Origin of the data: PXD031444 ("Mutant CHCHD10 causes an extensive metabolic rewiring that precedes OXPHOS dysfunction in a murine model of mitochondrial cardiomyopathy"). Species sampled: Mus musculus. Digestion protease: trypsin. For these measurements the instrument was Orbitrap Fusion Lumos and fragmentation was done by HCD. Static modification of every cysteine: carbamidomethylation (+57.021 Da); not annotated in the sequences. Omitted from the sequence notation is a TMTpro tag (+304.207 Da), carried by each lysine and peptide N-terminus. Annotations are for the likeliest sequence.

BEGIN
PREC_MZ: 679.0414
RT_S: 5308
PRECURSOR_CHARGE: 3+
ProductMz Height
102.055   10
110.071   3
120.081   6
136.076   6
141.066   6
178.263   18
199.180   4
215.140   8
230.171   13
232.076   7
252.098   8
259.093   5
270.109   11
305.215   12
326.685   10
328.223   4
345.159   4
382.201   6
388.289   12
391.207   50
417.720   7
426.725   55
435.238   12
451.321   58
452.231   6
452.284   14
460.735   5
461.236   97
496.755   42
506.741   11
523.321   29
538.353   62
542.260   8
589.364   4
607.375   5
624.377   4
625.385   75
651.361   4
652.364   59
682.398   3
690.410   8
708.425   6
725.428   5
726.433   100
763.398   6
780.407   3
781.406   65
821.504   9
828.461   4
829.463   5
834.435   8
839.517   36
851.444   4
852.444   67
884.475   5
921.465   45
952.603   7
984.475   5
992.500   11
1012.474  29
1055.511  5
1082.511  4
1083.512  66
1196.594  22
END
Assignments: 726.433 = y4; 625.385 = y3; 852.444 = b5; 1083.512 = b7; 781.406 = b4; 538.353 = y2; 652.364 = b3; 451.321 = y1; 839.517 = y5; 523.321 = b2; 1012.474 = b6; 1196.594 = b8; 452.284 = b1; 305.215 = cleaved tag; 102.055 = imm E; 821.504 = y5-18; 834.435 = b5-18; 215.140 = LT internal; 232.076 = AC internal; 952.603 = y6; 120.081 = imm F; 763.398 = b4-18; 708.425 = y4-18; 607.375 = y3-18; 984.475 = a6; 1055.511 = a7; 259.093 = EE internal; 345.159 = CAL internal; 328.223 = LLT internal
Possible identities: {"FAEEACALLTSSK": "high, 99%"}
Molecular formula: C77[13C]14H149N17[15N]4O28S; Backbone bonds with an ion: 12 of 12; Protein match: von Willebrand factor (Vwf, Q8CIZ8); Location: 579-591; Taxon: Mus musculus; Observed mass: 2034.102 Da; Order not fixed by the main ion series: none